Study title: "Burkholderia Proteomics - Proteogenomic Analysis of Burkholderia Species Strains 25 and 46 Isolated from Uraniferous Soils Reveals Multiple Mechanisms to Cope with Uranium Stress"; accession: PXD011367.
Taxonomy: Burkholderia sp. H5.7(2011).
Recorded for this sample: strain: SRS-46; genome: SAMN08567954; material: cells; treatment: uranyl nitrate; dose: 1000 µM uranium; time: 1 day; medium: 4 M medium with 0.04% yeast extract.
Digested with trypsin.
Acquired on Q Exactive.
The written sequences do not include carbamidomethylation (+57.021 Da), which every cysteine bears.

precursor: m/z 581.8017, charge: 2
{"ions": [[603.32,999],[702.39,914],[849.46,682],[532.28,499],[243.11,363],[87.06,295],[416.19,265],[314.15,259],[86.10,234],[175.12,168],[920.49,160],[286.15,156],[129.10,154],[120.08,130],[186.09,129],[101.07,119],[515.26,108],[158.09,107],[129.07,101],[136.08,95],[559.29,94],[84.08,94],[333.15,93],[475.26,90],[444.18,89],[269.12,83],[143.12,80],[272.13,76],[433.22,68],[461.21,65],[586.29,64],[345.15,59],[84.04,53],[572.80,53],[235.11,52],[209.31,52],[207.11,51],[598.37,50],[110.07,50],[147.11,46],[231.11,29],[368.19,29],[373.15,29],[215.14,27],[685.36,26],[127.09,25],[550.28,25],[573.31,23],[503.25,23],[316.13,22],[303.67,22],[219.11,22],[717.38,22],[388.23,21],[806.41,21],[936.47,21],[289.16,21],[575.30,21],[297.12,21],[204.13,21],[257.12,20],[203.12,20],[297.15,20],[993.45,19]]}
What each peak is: 603.32 is y_6 | 702.39 is y_7 | 849.46 is y_8 | 532.28 is y_5 | 243.11 is b_3 | 87.06 is immonium N | 314.15 is b_4 | 175.12 is y_1 | 920.49 is y_9 | 286.15 is a_4 | 120.08 is immonium F | 186.09 is int(AN) | 101.07 is a_2 | 515.26 is y_5-NH3 | 158.09 is y_1-NH3 | 129.07 is b_2 | 333.15 is int(NAF) | 475.26 is y_4 | 444.18 is b_5-NH3 | 272.13 is y_2-NH3 | 433.22 is a_5 | 461.21 is b_5 | 586.29 is y_6-NH3 | 572.80 is precursor-H2O^2+ | 685.36 is y_7-NH3 | 219.11 is int(AF) | 388.23 is y_3 | 289.16 is y_2 | 297.12 is b_4-NH3 | 257.12 is int(ANA)
Putative peptide: GANAFVAGSVNR 0.99
PTMs: none
Calculated monoisotopic mass: 1161.5891 Da
Share of listed intensity explained: 75%
Cleavages seen: 10 of 11
Observed mass: 1161.589 Da